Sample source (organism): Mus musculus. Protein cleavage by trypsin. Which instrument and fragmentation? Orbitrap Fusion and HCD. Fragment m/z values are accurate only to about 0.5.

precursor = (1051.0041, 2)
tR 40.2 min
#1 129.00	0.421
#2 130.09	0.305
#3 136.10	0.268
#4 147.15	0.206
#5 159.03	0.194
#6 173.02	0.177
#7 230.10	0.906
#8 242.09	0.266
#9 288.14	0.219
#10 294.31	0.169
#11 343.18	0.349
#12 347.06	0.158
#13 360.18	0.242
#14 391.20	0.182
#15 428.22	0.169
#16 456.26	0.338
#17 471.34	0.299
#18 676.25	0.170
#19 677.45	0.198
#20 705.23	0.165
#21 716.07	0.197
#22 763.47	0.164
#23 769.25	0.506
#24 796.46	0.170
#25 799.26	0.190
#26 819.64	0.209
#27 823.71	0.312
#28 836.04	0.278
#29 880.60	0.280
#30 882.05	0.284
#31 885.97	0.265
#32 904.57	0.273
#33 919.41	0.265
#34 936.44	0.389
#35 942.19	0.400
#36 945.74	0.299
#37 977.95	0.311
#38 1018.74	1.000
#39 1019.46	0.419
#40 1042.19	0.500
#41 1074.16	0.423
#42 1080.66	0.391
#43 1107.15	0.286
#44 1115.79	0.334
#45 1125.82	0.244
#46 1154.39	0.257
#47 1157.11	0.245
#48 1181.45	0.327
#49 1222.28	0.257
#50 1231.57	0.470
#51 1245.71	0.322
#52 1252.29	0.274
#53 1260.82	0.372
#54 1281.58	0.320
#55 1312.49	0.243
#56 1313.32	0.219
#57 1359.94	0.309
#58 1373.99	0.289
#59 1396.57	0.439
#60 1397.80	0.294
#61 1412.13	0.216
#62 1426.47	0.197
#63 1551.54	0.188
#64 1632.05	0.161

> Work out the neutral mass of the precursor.
First m/z − 1.00728, then × 2: 2099.994 Da.

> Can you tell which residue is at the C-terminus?
Lysine (K).

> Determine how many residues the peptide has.
It contains 17 residues.

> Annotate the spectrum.
| m/z | ion |
|---|---|
| 129.00 | y1-H2O |
| 136.10 | immonium Y |
| 147.15 | y1 |
| 230.10 | b2 |
| 294.31 | y2 |
| 343.18 | b3 |
| 471.34 | b4 |
| 676.25 | y5 |
| 677.45 | a6 |
| 705.23 | b6 |
| 763.47 | y12-H2O++ |
| 904.57 | b15++ |
| 919.41 | y7 |
| 936.44 | y15++ |
| 977.95 | b16++ |
| 1018.74 | y8 |
| 1042.19 | p-H2O++ |
| 1181.45 | y9 |
| 1396.57 | y11 |

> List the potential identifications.
TQLQSFSQYVENRPEM[Oxidation]K (0.99)

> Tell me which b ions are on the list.
b2, b3, b4, b6, b15 and b16.

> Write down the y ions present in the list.
y1, y2, y5, y7, y8, y9, y11 and y15.

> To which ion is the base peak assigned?
The identity of the m/z 1018.74 peak is y8: the last 8 residues (VENRPEMK), charge 1+.

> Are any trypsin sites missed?
No site was missed.